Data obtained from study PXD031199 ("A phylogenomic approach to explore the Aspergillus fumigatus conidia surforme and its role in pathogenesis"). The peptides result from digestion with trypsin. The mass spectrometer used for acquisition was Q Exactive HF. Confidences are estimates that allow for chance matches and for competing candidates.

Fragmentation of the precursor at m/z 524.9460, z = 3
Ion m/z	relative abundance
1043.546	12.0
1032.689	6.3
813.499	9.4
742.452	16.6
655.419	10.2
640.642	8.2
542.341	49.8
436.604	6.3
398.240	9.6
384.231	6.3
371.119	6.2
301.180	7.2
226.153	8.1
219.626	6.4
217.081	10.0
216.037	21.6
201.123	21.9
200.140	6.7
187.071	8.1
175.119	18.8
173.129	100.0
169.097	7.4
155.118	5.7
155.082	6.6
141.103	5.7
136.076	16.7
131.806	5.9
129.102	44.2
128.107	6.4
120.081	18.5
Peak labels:
141.103,internal PA-CO
169.097,internal PA
173.129,a2
175.119,y1
187.071,internal DA
200.140,internal AK
201.123,b2
217.081,internal ES
398.240,y8-H2O²⁺
542.341,y5
655.419,y6
742.452,y7
813.499,y8
1043.546,y10
Peptide call: SIESLDDASLPAAKR (almost certain, 99%)
Modifications: none
Formula: C66H113N19O25
Precursor mass error: +0.4 ppm
Share of listed intensity explained: 61%
Bonds covered: 7 of 14
Observed mass: 1571.816 Da
Order taken from the database: S1-I2, E3-L5, P11-K14